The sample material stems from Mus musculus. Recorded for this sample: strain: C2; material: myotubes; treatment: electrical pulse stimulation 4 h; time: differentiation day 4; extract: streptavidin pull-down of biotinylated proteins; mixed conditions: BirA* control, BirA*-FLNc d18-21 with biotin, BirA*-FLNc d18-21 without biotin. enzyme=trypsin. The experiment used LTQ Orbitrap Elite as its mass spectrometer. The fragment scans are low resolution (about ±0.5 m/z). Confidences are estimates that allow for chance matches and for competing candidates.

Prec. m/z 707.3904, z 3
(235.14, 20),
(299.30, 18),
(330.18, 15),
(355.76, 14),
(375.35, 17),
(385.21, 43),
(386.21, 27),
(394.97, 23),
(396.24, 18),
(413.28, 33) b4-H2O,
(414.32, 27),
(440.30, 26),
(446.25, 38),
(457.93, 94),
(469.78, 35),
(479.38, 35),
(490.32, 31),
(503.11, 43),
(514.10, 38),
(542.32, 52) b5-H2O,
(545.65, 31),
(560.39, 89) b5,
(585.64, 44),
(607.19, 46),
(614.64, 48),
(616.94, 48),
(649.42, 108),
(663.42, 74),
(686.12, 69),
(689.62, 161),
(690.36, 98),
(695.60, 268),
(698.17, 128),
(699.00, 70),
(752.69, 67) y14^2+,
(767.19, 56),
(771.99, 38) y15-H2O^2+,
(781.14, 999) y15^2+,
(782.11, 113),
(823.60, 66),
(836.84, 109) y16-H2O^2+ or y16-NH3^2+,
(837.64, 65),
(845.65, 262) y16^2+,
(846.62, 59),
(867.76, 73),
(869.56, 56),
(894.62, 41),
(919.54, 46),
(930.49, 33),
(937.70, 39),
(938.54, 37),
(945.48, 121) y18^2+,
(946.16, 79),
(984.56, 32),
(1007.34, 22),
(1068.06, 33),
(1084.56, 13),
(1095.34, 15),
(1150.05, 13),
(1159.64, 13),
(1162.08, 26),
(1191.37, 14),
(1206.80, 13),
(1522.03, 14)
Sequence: ETSLEGATAVPLEIPPSHK[Label:13C(6)15N(2)]K[Label:13C(6)15N(2)], probability 0.25 or another sequence or form, probability 0.75
Observed mass: 2119.149 Da